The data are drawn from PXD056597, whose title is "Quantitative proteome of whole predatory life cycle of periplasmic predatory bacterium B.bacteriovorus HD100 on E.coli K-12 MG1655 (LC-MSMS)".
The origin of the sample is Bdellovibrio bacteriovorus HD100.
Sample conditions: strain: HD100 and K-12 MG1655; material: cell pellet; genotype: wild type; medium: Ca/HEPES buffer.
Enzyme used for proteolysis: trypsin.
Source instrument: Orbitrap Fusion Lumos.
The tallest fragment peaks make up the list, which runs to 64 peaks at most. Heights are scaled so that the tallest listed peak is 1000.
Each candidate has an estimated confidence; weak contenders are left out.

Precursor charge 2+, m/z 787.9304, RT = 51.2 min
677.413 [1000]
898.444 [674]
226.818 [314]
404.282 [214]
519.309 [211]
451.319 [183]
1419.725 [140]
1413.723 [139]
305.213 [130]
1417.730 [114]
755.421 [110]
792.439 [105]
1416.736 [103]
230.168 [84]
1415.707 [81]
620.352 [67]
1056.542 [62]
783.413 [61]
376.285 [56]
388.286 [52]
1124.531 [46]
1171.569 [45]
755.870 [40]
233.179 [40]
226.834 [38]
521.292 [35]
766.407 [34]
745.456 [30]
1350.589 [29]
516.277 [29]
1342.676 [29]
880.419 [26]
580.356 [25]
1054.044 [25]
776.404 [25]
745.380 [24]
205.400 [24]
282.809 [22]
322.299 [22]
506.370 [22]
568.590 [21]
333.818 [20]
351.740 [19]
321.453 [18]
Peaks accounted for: 451.319 = y1 +K[TMTpro]; 580.356 = y2 +E; 677.413 = y3 +P; 792.439 = y4 +D; 1056.542 = y6 +TY; 1171.569 = y7 +D; 404.282 = b1 +[TMTpro]-V; 519.309 = b2 +D; 620.352 = b3 +T; 783.413 = b4 +Y; 898.444 = b5 +D; 1124.531 = b7 +PE; 880.419 = b5-H2O; 376.285 = a1; 755.421 = a4; 305.213 = intact tag
Sequence: [TMTpro]-VDTYDPEK[TMTpro]
Chance of being right: 99%
Could also be: none found
Elemental formula: C58[13C]14H113N11[15N]4O23 | Monoisotopic mass: 1573.8485 Da | Precursor error: -1.4 ppm | Matched intensity: 66% | Backbone bonds with an ion: 7 of 7 | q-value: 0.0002 | From protein: TonB-dependent receptor (Bd1572, Q6MMQ4) | Taxon: Bdellovibrio bacteriovorus | Measured neutral mass: 1573.846 Da